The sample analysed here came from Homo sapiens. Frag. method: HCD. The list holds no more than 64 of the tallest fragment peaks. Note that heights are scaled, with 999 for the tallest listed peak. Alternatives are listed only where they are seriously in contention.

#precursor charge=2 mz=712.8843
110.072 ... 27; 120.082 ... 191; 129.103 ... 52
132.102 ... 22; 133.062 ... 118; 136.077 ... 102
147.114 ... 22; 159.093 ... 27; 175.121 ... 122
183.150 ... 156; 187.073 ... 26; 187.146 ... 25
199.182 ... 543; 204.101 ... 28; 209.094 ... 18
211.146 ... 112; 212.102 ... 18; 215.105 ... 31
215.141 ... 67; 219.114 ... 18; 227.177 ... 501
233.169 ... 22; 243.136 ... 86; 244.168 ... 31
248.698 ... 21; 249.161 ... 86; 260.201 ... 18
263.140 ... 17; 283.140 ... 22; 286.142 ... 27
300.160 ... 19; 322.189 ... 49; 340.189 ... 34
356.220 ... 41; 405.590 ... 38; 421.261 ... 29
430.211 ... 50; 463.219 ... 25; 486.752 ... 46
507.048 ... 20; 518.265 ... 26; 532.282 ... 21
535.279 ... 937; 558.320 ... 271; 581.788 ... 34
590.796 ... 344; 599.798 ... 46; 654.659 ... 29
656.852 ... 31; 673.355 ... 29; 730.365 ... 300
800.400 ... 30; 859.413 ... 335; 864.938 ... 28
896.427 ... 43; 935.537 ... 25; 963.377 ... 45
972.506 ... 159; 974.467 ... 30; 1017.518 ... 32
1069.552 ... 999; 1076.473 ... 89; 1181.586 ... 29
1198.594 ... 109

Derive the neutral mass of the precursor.
That works out to 1423.754 Da: (m/z − 1.00728) × 2.

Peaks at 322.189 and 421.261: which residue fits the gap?
A residue mass of 99.068, that of valine (V), matches the observed gap of 99.072.

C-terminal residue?
R = arginine.

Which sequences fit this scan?
1. LLEPLEGDHVFR (confidence 99%)

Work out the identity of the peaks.
H immonium at 110.072, F immonium at 120.082, y1 at 175.121, internal-PL-CO at 183.150, internal-EG at 187.073, a2 at 199.182, internal-PL at 211.146, internal-LE-CO at 215.141, b2 at 227.177, internal-LE at 243.136, internal-LEG at 300.160, y2 at 322.189, internal-LEP at 340.189, b3 at 356.220, y3 at 421.261, y7 2+ at 430.211, y8 2+ at 486.752, y9 2+ at 535.279, y4 at 558.320, y10-H2O 2+ at 590.796, y10 2+ at 599.798, y6 at 730.365, y7 at 859.413, y8 at 972.506, y9 at 1069.552, y10 at 1198.594

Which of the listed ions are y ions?
y1, y2, y3, y4, y6, y7, y8, y9 and y10.

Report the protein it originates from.
Tribbles homolog 2 (TRIB2, Q92519), residues 66 to 77.

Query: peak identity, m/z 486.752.
m/z 486.752: y8 2+, the last 8 residues (LEGDHVFR), charge 2+.